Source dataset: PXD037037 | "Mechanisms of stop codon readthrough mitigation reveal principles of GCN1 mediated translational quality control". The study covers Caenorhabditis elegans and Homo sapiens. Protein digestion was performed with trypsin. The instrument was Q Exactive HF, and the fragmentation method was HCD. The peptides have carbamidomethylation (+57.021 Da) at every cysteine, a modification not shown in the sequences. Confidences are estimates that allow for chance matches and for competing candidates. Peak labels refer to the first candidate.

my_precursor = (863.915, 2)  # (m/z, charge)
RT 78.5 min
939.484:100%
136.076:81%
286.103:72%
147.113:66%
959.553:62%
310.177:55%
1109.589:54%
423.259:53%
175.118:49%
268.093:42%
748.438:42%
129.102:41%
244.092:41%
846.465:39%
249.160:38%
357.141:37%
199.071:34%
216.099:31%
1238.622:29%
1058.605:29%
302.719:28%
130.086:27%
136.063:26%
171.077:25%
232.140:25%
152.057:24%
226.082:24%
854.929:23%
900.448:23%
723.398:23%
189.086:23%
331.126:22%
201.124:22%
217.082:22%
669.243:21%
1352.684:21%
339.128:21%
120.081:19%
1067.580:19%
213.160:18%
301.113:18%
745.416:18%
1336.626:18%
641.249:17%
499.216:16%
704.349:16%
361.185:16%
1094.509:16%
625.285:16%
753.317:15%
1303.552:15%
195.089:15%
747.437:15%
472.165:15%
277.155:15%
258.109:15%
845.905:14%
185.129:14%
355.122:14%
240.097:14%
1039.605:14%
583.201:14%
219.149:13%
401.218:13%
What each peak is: y1 147.113, y2 310.177, y3 423.259, y6 723.398, y8 939.484, y10 1109.589, y11 1238.622, y12 1352.684, b2 217.082, y1-H2O 129.102, y1-NH3 130.086, b2-H2O 199.071, b3-H2O 286.103, b4-H2O 357.141, b5-NH3 472.165, a2 189.086, internal-NEG 301.113, internal-SEN 331.126, immonium Y 136.076
Proposed sequence: DTSANEGISENSVIYK (very strong)
Elemental formula: C72H115N19O30
Monoisotopic mass: 1725.8057 Da
Explained intensity: 44%
Backbone bonds with an ion: 9 of 15
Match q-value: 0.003
From protein: MFS domain-containing protein (hrg-14, H9G2Z4)
Protein positions: 27-42
Taxon: Caenorhabditis elegans
Precursor neutral mass: 1725.815 Da